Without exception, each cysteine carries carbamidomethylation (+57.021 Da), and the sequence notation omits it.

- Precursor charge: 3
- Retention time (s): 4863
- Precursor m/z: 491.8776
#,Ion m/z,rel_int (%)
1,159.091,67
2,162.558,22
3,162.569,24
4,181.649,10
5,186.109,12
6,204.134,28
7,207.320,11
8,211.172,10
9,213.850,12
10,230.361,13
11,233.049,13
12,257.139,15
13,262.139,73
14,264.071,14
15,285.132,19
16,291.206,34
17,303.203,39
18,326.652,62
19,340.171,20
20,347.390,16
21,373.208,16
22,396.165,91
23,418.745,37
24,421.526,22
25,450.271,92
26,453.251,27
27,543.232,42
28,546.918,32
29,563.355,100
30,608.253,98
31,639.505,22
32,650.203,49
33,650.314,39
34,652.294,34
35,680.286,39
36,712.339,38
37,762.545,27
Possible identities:
1. (pyro)-QFHFHWGSSDDK (90%)
Mods: cyclisation to pyroglutamate on the N-terminus | Calculated monoisotopic mass: 1472.6109 Da | Mass error: +0.0 ppm | Backbone bonds with an ion: 5 of 11 | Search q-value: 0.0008 | Order not shown by the fragments: Q1-H3, G7-D10, D11-K12
Annotation: 159.09 imm(W), 262.14 y2, 396.17 b3, 543.23 b4, 608.25 y6, 652.29 a5, 680.29 b5

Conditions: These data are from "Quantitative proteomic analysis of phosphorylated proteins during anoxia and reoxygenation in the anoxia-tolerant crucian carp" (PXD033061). The sample material stems from Carassius carassius. Recorded for this sample: material: brain; extract: phosphopeptides (TiO2 enrichment). The protein sample was treated with trypsin for digestion. Mass spectrometer: Q Exactive.